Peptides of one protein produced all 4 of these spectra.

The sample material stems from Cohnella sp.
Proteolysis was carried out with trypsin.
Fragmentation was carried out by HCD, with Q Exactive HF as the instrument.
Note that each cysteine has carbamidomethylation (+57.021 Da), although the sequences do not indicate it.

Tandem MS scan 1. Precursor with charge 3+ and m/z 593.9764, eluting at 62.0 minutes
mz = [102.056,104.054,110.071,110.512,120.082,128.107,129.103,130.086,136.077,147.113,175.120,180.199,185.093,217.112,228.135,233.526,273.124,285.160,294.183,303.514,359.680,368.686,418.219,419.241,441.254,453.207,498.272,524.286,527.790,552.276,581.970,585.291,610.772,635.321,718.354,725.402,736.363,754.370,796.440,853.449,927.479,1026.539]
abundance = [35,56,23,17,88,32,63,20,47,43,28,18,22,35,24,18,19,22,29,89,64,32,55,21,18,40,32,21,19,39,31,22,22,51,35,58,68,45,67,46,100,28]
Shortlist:
1) HDTVVTTVMANIGFFK - 99%
Fragment annotation: 104.054: immonium M | 110.071: immonium H | 120.082: immonium F | 129.103: y1-H2O | 130.086: y1-NH3 | 147.113: y1 | 228.135: internal NI | 294.183: y2 | 368.686: b7-H2O²⁺ | 418.219: b8-H2O²⁺ | 441.254: y3 | 453.207: b4 | 498.272: y4 | 524.286: a5 | 552.276: b5 | 585.291: b11²⁺ | 635.321: b6-H2O | 725.402: y6 | 736.363: b7-H2O | 754.370: b7 | 796.440: y7 | 853.449: b8 | 927.479: y8 | 1026.539: y9

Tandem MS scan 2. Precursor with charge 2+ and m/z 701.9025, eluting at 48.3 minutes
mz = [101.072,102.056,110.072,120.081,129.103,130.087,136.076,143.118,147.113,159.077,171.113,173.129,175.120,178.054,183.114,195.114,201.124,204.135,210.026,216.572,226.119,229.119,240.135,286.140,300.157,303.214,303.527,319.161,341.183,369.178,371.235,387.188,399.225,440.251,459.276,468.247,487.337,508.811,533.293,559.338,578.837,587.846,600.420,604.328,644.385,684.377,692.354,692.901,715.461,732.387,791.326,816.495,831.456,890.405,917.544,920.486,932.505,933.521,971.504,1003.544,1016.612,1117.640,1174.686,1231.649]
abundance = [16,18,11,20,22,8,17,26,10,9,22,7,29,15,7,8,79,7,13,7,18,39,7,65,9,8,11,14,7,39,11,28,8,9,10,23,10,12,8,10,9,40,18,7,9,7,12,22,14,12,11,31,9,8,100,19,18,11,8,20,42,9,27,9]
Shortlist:
1) DLGTVTTDLALKR - 99%
Fragment annotation: 143.118: internal LG-CO | 159.077: internal GT | 171.113: internal LG | 175.120: y1 | 201.124: a2 | 229.119: b2 | 286.140: b3 | 300.157: internal DLA | 303.214: y2 | 369.178: b4-H2O | 387.188: b4 | 459.276: y8²⁺ | 468.247: b5-H2O | 487.337: y4 | 508.811: y9²⁺ | 559.338: y10²⁺ | 578.837: y11-H2O²⁺ | 587.846: y11²⁺ | 600.420: y5 | 644.385: y12²⁺ | 692.901: precursor-H2O²⁺ | 816.495: y7 | 917.544: y8 | 1016.612: y9 | 1174.686: y11

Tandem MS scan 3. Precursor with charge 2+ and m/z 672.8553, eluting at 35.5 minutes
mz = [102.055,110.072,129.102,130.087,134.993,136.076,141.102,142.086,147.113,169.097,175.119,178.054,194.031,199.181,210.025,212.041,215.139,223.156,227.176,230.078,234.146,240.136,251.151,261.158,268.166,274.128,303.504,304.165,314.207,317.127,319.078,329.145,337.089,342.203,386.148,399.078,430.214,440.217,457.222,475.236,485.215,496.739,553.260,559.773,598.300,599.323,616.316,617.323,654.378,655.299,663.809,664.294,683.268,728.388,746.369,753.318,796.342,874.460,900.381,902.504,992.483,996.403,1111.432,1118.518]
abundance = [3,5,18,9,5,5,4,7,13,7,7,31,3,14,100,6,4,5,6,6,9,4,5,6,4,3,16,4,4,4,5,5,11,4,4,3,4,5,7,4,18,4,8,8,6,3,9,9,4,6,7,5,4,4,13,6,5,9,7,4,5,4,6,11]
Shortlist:
1) LLDEKEAEIER - 99%
Fragment annotation: 102.055: immonium E | 175.119: y1 | 199.181: a2 | 227.176: b2 | 304.165: y2 | 314.207: a3 | 342.203: b3 | 559.773: y9²⁺ | 599.323: y5-H2O | 616.316: y10²⁺ | 617.323: y5 | 728.388: b6 | 746.369: y6 | 874.460: y7 | 1118.518: y9

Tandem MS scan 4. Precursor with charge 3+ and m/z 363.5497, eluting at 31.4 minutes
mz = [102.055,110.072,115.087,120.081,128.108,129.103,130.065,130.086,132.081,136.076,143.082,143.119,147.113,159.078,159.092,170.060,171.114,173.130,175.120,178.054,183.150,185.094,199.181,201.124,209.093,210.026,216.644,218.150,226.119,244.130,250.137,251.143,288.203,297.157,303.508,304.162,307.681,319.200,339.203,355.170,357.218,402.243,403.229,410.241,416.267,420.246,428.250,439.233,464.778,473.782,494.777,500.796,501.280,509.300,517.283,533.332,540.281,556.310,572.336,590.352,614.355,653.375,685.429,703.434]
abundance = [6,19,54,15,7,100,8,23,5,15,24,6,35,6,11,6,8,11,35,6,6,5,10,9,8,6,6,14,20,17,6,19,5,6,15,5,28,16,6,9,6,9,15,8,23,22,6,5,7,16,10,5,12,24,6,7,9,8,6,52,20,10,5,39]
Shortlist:
1) AADKLGLTTAK - 99%
Fragment annotation: 115.087: a2 | 129.103: y1-H2O | 130.086: y1-NH3 | 143.082: b2 | 143.119: internal LG-CO | 147.113: y1 | 171.114: internal LG | 185.094: b4-NH3²⁺ | 201.124: y2-NH3 | 218.150: y2 | 244.130: internal DK | 319.200: y3 | 416.267: y8²⁺ | 420.246: y4 | 428.250: internal ADKL | 464.778: y9-H2O²⁺ | 473.782: y9²⁺ | 509.300: y10²⁺ | 533.332: y5 | 556.310: b6 | 572.336: y6-H2O | 590.352: y6 | 685.429: y7-H2O | 703.434: y7

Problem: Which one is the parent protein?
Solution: Phosphoglucosamine mutase (glmM, A0ABT6T9H8, Cohnella hashimotonis).

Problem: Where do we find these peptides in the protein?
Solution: LLDEKEAEIER (119-129), DLGTVTTDLALKR (145-157), HDTVVTTVMANIGFFK (277-292), AADKLGLTTAK (293-303).

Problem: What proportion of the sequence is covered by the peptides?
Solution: Sequence coverage: 51/446 residues, 11%.